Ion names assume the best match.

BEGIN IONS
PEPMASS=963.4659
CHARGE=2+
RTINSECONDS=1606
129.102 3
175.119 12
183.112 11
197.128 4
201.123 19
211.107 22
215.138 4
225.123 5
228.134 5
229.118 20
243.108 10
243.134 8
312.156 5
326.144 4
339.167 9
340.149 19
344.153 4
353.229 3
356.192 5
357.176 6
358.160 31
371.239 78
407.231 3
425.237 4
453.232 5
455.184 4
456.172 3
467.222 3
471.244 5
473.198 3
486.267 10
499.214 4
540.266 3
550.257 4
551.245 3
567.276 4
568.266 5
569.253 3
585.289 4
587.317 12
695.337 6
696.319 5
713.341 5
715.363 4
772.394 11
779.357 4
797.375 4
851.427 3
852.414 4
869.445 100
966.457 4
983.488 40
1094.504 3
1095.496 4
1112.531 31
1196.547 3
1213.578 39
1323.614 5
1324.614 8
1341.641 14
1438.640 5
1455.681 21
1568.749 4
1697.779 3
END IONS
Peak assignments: 175.119 is y1 +R | 371.239 is y3 +PV | 486.267 is y4 +D | 587.317 is y5 +T | 772.394 is y7 +GQ | 869.445 is y8 +P | 983.488 is y9 +N | 1112.531 is y10 +E | 1213.578 is y11 +T | 1341.641 is y12 +Q | 1455.681 is y13 +N | 229.118 is b2 +EV | 358.160 is b3 +E | 471.244 is b4 +L | 585.289 is b5 +N | 713.341 is b6 +Q | 353.229 is y3-H2O | 851.427 is y8-H2O | 852.414 is y8-NH3 | 966.457 is y9-NH3 | 1095.496 is y10-NH3 | 1196.547 is y11-NH3 | 1323.614 is y12-H2O | 1324.614 is y12-NH3 | 211.107 is b2-H2O | 340.149 is b3-H2O | 453.232 is b4-H2O | 567.276 is b5-H2O | 568.266 is b5-NH3 | 695.337 is b6-H2O | 696.319 is b6-NH3 | 201.123 is a2 | 197.128 is int(PV) | 215.138 is int(EL-CO) | 225.123 is int(EL-H2O) | 228.134 is int(LN) | 243.108 is int(NQ) | 243.134 is int(EL) | 312.156 is int(DPV) | 326.144 is int(NQT-H2O) | 339.167 is int(ELN-H2O) | 344.153 is int(NQT) | 356.192 is int(LNQ) | 357.176 is int(ELN) | 473.198 is int(NQTE) | 499.214 is int(PGQTD)
Potential peptides: {"EVELNQTENPGQTDPVR": "near certain, 99%"}
Modifications: none
Elemental formula: C79H128N24O32
Precursor mass error: +2.4 ppm
Share of listed intensity explained: 90%
Cleavages seen: 13 of 16
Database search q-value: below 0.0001
Measured neutral mass: 1924.917 Da

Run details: The peptides come from proteins digested with trypsin. Fragmentation was carried out by HCD, with Q Exactive as the instrument.